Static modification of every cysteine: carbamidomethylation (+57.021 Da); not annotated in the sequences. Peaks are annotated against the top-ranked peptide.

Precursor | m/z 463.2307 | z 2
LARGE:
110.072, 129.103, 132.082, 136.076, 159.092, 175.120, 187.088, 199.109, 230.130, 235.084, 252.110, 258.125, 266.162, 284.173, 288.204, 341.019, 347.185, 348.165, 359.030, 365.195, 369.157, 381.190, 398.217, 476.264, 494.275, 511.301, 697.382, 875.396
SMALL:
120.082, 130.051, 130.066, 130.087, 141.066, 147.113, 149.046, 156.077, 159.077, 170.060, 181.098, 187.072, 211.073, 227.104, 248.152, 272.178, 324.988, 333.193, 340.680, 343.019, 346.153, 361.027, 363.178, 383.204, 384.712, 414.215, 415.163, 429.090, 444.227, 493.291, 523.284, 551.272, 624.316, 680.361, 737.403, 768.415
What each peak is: [(147.113, "y1 +K"), (284.173, "y2 +H"), (398.217, "y3 +N"), (511.301, "y4 +L"), (697.382, "y5 +W"), (768.415, "y6 +A"), (384.712, "y6^2+"), (415.163, "b3 +(+42.01)-DAW"), (129.103, "y1-18"), (130.087, "y1-17"), (266.162, "y2-18"), (381.190, "y3-17"), (493.291, "y4-18"), (494.275, "y4-17"), (680.361, "y5-17"), (340.680, "y5-17^2+"), (211.073, "b2-18"), (130.051, "a1"), (365.195, "LNH internal"), (414.215, "WLN internal"), (551.272, "WLNH internal"), (110.072, "imm(H)"), (159.092, "imm(W)")]
Peptide: (+42.01)-DAWLNHK
Match confidence: 99%
Formula: C42H60N12O12
Matched intensity: 46%
From protein: Histone-lysine N-methyltransferase SMYD1 (SMYD1, Q8NB12)
Location: 81-87
Observed mass: 924.447 Da

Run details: The sample is from Homo sapiens. Enzyme used for proteolysis: trypsin. The technique used to fragment the peptides was HCD.